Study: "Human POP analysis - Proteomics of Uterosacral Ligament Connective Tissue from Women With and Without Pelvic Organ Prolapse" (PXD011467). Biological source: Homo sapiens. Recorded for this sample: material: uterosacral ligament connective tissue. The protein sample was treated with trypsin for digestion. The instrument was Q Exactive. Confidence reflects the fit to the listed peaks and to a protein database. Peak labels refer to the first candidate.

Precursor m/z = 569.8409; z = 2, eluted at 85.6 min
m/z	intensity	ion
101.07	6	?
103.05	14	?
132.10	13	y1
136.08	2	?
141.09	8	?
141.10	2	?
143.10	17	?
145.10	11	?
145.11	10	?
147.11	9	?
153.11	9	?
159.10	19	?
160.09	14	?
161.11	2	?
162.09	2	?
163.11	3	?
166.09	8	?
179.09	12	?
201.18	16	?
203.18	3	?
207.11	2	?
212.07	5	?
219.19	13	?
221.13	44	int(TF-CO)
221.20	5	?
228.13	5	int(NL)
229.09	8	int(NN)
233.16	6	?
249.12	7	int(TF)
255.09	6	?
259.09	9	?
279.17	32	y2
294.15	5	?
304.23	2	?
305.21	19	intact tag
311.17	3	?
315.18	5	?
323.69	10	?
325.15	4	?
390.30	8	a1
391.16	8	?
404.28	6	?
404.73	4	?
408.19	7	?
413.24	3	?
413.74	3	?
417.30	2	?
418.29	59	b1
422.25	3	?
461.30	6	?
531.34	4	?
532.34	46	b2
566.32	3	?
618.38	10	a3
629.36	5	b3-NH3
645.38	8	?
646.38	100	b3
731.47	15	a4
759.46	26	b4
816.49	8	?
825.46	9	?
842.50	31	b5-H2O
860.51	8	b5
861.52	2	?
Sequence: (itraq8)-LNNLTFL
Est. probability: 0.98
Molecular formula: C46[13C]7H87N12[15N]O14; Mass error: -2.5 ppm; Explained intensity: 58%; Bonds covered: 6 of 6; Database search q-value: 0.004; Protein match: Mimecan (OGN, P20774); Protein positions: 212-218; Organism: Homo sapiens; Cleavage: one end was not made by the enzyme